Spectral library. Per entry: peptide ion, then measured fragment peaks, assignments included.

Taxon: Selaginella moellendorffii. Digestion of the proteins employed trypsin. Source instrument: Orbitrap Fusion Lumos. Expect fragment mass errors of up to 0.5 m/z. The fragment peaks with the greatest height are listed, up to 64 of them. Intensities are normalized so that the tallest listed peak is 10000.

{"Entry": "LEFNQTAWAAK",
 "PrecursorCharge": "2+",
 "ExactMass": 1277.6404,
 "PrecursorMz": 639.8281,
 "data": [[243.2, 1401, "b2+"], [289.3, 1052, "y3+"], [390.3, 760, "b3+"], [475.4, 2386, "y4+"], [476.4, 808], [504.4, 1058, "b4+"], [509.7, 1172], [510.4, 1026], [515.9, 853], [519.0, 6489, "y9++"], [524.7, 963], [539.2, 900], [546.5, 1732, "y5+"], [573.3, 769], [581.6, 926], [586.5, 863], [593.2, 756], [594.1, 889], [595.6, 988], [596.6, 1161], [603.8, 948], [608.0, 847], [609.4, 912], [612.7, 919], [613.8, 1089], [615.0, 1296], [620.1, 1021], [621.2, 2067], [622.3, 7051], [623.3, 2014], [624.1, 1448], [627.0, 1803], [628.1, 1351], [629.1, 1138], [630.2, 3782], [630.9, 5815, "prec-H2O++"], [631.6, 4092], [647.5, 2266, "y6+"], [648.5, 760, "y6+ isotope"], [666.2, 820], [670.6, 1013], [675.7, 759], [751.3, 830], [768.8, 921], [772.5, 836], [774.0, 1213], [775.7, 1759, "y7+"], [785.6, 753], [786.6, 1230, "b7-H2O+"], [787.4, 1404], [788.6, 1007], [822.9, 1077], [831.8, 800], [834.3, 1100], [888.7, 825], [889.8, 3606, "y8+"], [890.6, 991, "y8+ isotope"], [990.5, 2096, "b8+"], [1002.8, 886], [1019.8, 1324], [1036.7, 10000, "y9+"], [1037.8, 4353, "y9+ isotope"], [1115.8, 1057, "b10-NH3+"], [1132.8, 876, "b10+"]]}
Estimated confidence: confident, 99%

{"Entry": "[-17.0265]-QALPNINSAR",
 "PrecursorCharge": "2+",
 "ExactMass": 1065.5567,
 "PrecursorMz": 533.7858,
 "data": [[221.2, 928], [238.9, 709], [246.1, 231], [261.9, 274], [295.3, 382], [333.3, 463, "y3+"], [369.2, 1109], [370.3, 340], [377.5, 747], [386.4, 10000, "y7++"], [387.3, 569], [419.4, 233], [442.9, 1031, "y8++"], [447.5, 1959, "y4+"], [448.4, 324, "y4+ isotope"], [460.7, 456], [461.6, 222], [463.6, 221], [474.6, 439], [480.5, 269], [483.6, 264], [485.1, 284], [497.6, 326], [498.4, 305], [503.6, 275], [506.7, 224], [507.7, 618], [509.5, 310], [510.6, 313], [514.9, 427], [515.7, 608], [516.3, 1654], [517.5, 579], [518.4, 266], [519.4, 349], [520.3, 258], [521.5, 1160], [522.5, 387], [524.2, 1492], [525.1, 3899, "prec-H2O++"], [526.0, 927], [527.2, 903], [560.5, 289, "y5+"], [564.4, 349], [584.3, 243], [620.4, 1619, "b6+"], [621.6, 795, "b6+ isotope"], [642.8, 419], [651.9, 224], [674.5, 273, "y6+"], [675.7, 250], [677.6, 232], [680.4, 237], [687.7, 286], [693.5, 387], [698.8, 259], [707.8, 861], [708.8, 395], [734.6, 350, "b7+"], [771.6, 896, "y7+"], [772.8, 418, "y7+ isotope"], [822.6, 239], [823.6, 293], [852.5, 227]]}
Estimated confidence: confident, 99%

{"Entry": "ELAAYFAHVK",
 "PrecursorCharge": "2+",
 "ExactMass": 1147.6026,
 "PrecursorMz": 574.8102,
 "data": [[296.3, 274, "b3-H2O+"], [367.3, 417, "b4-H2O+"], [383.3, 279, "y3+"], [454.0, 1040, "y8++"], [459.3, 221], [460.4, 247], [464.6, 346], [469.9, 424], [473.7, 480], [490.1, 398], [491.4, 364], [508.6, 274], [510.7, 341], [517.8, 330], [522.7, 244], [530.6, 326], [533.1, 218], [534.2, 299], [536.8, 303], [539.8, 281], [542.6, 467], [543.5, 215], [544.3, 275], [548.4, 219, "b5+"], [551.0, 559], [552.2, 376], [553.3, 282], [556.5, 887], [557.5, 1022], [558.3, 440], [562.4, 848], [563.4, 563], [564.6, 371], [565.3, 1411], [566.1, 10000, "prec-H2O++"], [567.1, 221], [568.5, 265], [601.5, 936, "y5+"], [602.6, 287, "y5+ isotope"], [638.4, 274], [658.5, 762], [659.6, 245], [664.4, 220], [666.3, 302], [677.7, 237], [699.9, 533], [710.0, 314], [721.7, 233], [740.8, 362], [747.8, 281], [764.6, 1381, "y6+"], [765.6, 380, "y6+ isotope"], [769.0, 349], [787.8, 252], [826.9, 255], [835.7, 767, "y7+"], [836.6, 343, "y7+ isotope"], [903.8, 264], [904.7, 238], [906.7, 823, "y8+"], [907.7, 561, "y8+ isotope"], [934.7, 829], [935.6, 240], [945.7, 224]]}
Estimated confidence: confident, 99%